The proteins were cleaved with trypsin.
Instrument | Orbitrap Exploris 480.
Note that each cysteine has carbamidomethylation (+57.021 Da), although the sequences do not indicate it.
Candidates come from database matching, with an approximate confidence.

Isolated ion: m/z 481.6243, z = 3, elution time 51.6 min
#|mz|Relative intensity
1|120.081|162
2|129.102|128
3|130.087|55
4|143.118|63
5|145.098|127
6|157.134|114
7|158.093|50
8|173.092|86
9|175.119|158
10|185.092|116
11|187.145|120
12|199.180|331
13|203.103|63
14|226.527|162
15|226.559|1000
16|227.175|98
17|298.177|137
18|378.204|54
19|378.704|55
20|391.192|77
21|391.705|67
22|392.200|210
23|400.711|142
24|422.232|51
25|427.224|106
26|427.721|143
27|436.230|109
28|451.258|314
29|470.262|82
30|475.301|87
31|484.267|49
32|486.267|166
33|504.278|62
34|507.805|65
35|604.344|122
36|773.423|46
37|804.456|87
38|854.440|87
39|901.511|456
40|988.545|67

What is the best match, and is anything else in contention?
LLTTLPSLEATRK
Confidence: very strong
Next best: none close

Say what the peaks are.
y8 (901.511), a2 (199.180), y8²⁺ (451.258), int LPS (298.177), y1-H2O (129.102), y5 (604.344), b2 (227.175), y4 (475.301), y7 (804.456), y9²⁺ (507.805), y1-NH3 (130.087)

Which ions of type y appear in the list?
y4, y5, y7, y8 and y9.